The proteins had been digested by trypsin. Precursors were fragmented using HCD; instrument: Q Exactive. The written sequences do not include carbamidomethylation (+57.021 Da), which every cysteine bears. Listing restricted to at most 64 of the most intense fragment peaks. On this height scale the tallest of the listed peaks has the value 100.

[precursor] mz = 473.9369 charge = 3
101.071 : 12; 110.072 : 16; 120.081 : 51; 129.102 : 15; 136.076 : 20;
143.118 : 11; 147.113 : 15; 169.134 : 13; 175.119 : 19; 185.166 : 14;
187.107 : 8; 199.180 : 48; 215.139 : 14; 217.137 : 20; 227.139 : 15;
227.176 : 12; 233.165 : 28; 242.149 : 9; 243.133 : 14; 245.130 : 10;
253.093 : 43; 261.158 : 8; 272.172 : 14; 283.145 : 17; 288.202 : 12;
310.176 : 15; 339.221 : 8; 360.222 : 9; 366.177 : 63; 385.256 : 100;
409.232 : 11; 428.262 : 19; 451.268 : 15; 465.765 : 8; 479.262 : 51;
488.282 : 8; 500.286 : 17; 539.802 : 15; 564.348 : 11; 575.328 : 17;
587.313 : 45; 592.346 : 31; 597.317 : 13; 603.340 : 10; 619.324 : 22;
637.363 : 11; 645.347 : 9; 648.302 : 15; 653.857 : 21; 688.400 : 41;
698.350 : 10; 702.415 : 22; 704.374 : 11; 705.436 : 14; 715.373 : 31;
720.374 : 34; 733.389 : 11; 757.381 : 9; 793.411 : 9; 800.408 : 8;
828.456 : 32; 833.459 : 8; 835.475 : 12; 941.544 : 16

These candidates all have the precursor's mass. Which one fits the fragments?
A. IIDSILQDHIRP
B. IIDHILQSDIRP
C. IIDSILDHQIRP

B. How many b and y ions match? 6 for A, 14 for B and 6 for C.

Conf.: 99%
Fragment annotation:
101.071,immonium Q
110.072,immonium H
199.180,a2+
227.176,b2+
272.172,y2+
366.177,int(IDH)
385.256,y3+
451.268,a4+
479.262,b4+
500.286,y4+
539.802,y9++
564.348,a5+
587.313,y5+
592.346,b5+
597.317,y10++
645.347,y11-NH3++
653.857,y11++
698.350,y6-NH3+
705.436,b6+
715.373,y6+
828.456,y7+
941.544,y8+